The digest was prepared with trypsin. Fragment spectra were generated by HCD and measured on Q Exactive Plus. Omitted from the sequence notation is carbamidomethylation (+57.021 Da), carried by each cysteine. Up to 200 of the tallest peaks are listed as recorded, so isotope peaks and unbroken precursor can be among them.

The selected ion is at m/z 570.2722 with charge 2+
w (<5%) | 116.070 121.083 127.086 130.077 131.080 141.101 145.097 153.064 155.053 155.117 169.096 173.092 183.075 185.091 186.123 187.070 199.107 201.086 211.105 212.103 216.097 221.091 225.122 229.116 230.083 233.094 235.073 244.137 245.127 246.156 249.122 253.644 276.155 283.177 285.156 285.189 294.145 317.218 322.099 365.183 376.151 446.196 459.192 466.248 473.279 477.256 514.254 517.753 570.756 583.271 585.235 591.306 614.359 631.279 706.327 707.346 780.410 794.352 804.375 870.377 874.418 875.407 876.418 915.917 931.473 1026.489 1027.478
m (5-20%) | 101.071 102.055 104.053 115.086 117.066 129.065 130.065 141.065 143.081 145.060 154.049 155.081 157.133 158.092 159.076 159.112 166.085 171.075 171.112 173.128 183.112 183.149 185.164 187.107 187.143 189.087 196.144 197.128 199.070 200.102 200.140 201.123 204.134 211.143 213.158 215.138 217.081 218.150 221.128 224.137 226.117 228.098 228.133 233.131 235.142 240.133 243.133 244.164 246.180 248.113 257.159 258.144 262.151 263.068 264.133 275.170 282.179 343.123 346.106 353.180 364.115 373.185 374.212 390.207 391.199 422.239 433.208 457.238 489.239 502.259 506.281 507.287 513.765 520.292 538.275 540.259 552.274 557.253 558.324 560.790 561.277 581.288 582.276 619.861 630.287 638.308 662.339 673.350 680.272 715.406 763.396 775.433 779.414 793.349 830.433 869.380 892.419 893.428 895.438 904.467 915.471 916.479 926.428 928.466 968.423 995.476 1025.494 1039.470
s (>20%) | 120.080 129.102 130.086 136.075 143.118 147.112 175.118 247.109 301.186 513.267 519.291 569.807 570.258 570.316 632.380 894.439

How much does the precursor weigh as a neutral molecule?
Using (m/z − 1.00728) × 2, the mass is 1138.530 Da.

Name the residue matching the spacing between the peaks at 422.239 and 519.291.
A gap of 97.052 fits proline (P), residue mass 97.053.

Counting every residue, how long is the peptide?
It has 10 residues.

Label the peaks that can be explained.
y1 147.11, y2 275.17, y3 422.24, y4 519.29, y5 632.38, y6 779.41, y6^2+ 390.21, y7 894.44, y8 995.48, b2 145.06, y1-18 129.10, y1-17 130.09, y2-18 257.16, y2-17 258.14, y4-17 502.26, y7-64 830.43, y8-18^2+ 489.24, b3-18 228.10, b4-18 343.12, b6-64 557.25, a2 117.07, precursor-64^2+ 538.28, int TDM[+15.9949]-18 346.11, int TDM[+15.9949] 364.12, int PFQ 373.19, int DM[+15.9949]L 376.15, immonium Q 101.07, immonium M 104.05, immonium F 120.08, immonium F isotope 121.08, y4 isotope 520.29, y7 isotope 895.44

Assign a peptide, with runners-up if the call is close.
GSTDM[+15.9949]LPFQK
Certainty: 0.99

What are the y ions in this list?
y1, y2, y3, y4, y5, y6, y7 and y8.